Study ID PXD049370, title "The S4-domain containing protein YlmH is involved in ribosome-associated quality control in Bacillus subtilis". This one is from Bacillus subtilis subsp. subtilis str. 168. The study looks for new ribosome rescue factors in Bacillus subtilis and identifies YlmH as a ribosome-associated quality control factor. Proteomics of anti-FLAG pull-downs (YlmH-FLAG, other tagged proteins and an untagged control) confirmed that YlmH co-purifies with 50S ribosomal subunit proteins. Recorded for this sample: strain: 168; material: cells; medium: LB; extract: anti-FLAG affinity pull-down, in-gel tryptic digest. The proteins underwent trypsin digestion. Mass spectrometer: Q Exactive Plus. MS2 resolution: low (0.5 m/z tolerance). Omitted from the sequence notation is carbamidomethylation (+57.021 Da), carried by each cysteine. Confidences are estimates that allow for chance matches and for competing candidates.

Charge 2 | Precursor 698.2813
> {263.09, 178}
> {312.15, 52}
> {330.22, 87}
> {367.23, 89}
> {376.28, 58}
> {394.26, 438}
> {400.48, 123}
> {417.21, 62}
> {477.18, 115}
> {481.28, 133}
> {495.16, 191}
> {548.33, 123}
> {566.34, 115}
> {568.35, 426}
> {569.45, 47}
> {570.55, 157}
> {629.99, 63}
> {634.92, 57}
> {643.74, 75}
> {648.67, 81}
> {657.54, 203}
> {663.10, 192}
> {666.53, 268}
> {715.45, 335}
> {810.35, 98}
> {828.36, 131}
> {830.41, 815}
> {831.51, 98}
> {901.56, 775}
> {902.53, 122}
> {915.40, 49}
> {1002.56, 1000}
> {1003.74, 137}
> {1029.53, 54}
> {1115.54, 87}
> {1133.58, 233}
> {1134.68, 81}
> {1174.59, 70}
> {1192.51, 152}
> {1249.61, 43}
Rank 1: M(ox)DMTADFSNYGK
Match probability: 98%
Other possibilities: -
Elemental formula: C58H86N14O22S2; Precursor mass error: -0.1 ppm; Matched intensity: 81%; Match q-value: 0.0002; Protein's organism: Bacillus subtilis
Identified fragments: b2 263.09; y3 367.23; b3-H2O 376.28; b3 394.26; b4-H2O 477.18; y4 481.28; b4 495.16; b5-H2O 548.33; b5 566.34; y5 568.35; y5 13C 569.45; y6 715.45; b7-H2O 810.35; b7 828.36; y7 830.41; y7 13C 831.51; y8 901.56; y8 13C 902.53; b8 915.40; y9 1002.56; y9 13C 1003.74; b9 1029.53; y10-H2O 1115.54; y10 1133.58; y10 13C 1134.68; b10-H2O 1174.59; b10 1192.51; b11 1249.61